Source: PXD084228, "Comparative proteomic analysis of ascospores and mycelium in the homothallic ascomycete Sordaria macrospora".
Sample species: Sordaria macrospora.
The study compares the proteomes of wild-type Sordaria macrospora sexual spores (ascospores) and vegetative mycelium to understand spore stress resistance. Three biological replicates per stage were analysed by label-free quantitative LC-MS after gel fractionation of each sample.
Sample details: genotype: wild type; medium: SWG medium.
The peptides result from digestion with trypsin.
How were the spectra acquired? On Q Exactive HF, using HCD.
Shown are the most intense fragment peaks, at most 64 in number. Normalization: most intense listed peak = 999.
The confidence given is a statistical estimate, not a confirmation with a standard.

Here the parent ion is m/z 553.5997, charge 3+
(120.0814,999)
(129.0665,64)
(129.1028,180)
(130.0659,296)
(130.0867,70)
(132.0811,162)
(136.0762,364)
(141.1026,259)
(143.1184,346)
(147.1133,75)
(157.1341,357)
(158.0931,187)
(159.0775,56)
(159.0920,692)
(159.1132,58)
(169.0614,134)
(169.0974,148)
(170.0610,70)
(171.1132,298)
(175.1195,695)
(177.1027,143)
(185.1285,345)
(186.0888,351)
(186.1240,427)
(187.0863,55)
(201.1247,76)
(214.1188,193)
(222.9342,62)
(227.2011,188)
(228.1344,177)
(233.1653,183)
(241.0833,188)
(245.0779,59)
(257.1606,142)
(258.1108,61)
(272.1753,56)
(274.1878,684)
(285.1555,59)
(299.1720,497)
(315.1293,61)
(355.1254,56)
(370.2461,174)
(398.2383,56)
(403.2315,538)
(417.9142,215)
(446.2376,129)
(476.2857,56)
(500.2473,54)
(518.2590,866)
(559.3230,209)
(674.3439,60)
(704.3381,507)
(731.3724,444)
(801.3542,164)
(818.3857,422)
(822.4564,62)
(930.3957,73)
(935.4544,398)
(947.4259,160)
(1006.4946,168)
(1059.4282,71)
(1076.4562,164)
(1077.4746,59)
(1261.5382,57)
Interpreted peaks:
175.12	y1
274.19	y2
403.23	y3
518.26	y4
704.34	y5
818.39	y6
947.43	y7
1076.46	y8
1261.54	y10
185.13	b2
299.17	b3
398.24	b4
158.09	y1-NH3
257.16	y2-NH3
500.25	y4-H2O
801.35	y6-NH3
930.40	y7-NH3
1059.43	y8-NH3
157.13	a2
370.25	a4
186.09	internal-AN
186.12	internal-NV-CO
214.12	internal-NV
245.08	internal-DE
258.11	internal-QE
285.16	internal-ANV
315.13	internal-GQE
159.09	immonium W
Best candidate: LANVGQEENWDEVR, 0.99
PTMs: none; Precursor error: +4.6 ppm; Bond coverage: 11 of 13; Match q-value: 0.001; Source protein: Argininosuccinate synthase (SMACR_05724, A0A8S9A3T6); Residues: 40-53; Species: Sordaria macrospora; Observed mass: 1657.777 Da; Peptide ends: one end was not made by the enzyme; Residues the ladder does not order: L1-A2, G5-Q6